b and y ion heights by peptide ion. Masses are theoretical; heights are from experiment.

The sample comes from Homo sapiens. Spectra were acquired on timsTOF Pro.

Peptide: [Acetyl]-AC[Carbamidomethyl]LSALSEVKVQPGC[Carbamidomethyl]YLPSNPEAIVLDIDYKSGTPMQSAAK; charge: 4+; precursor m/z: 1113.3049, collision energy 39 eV
745.355 : 13 = b7
862.930 : 6 = y16 2+
969.006 : 46 = y18 2+
1008.500 : 65 = b18 2+
1069.046 : 100 = y20 2+
1109.038 : 57 = b20 2+
1157.564 : 17 = b21 2+
1218.110 : 39 = y23 2+
1268.630 : 39 = y12
1383.657 : 57 = y13
1420.222 : 36 = b26 2+

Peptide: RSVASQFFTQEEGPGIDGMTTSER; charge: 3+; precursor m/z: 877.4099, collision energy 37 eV
391.194 : 58 = y3
492.241 : 36 = y4
512.764 : 94 = b9 2+
576.793 : 76 = b10 2+
582.272 : 70 = y11 2+
610.782 : 53 = y12 2+
641.315 : 50 = b11 2+
675.304 : 65 = y13 2+
724.329 : 46 = y6
776.405 : 36 = b7
781.351 : 32 = y7
854.378 : 100 = y16 2+
896.378 : 47 = y8
923.473 : 34 = b8
1024.521 : 65 = b9
1152.580 : 19 = b10
1163.536 : 47 = y11
1281.622 : 62 = b11
1478.643 : 32 = y14

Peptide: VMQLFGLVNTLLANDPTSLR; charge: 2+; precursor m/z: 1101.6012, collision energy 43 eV
359.175 : 48 = b3
375.235 : 65 = y3
472.259 : 55 = b4
573.336 : 24 = y5
619.327 : 42 = b5
688.362 : 30 = y6
789.433 : 42 = b7
802.405 : 36 = y7
873.442 : 43 = y8
888.501 : 100 = b8
986.527 : 26 = y9
1002.544 : 33 = b9
1099.611 : 5 = y10
1103.592 : 21 = b10
1216.676 : 44 = b11
1314.701 : 38 = y12